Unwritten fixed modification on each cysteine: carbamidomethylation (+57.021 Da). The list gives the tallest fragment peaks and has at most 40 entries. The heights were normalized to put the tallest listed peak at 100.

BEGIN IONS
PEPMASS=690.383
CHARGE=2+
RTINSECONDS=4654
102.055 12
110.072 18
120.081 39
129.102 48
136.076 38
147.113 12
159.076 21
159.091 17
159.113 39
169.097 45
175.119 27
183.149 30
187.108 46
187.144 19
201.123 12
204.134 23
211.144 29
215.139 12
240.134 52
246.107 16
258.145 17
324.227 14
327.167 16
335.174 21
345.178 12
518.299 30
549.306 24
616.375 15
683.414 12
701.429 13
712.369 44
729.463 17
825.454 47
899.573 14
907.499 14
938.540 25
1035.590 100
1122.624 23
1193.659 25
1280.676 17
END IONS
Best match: VSASPLLYTLMGK
Conf.: 99%
Theoretical neutral mass: 1378.7530 Da
Matched intensity: 78%
Bond coverage: 10 of 12
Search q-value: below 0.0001
Observed mass: 1378.751 Da
Fragment annotation:
y1-H2O	129.102
imm. Y	136.076
y1	147.113
int. SA	159.076
a2	159.113
b2-H2O	169.097
int. PL-CO	183.149
b2	187.108
int. TL-CO	187.144
y2	204.134
int. PL	211.144
int. TL	215.139
b3-H2O	240.134
int. SAS	246.107
b3	258.145
int. PLL	324.227
b4-H2O	327.167
y3	335.174
b4	345.178
y9++	518.299
y5	549.306
y6	712.369
y7	825.454
y8	938.540
y9	1035.590
y10	1122.624
y11	1193.659

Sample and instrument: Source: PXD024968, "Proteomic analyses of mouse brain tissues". Species of origin: Mus musculus. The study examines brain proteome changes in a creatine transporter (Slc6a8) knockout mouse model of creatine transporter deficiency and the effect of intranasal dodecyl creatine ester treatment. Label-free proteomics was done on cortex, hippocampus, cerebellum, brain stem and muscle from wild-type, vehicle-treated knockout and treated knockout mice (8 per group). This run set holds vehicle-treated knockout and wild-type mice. The proteins underwent trypsin digestion. The mass spectrometer used was Q Exactive HF, with HCD as the fragmentation method.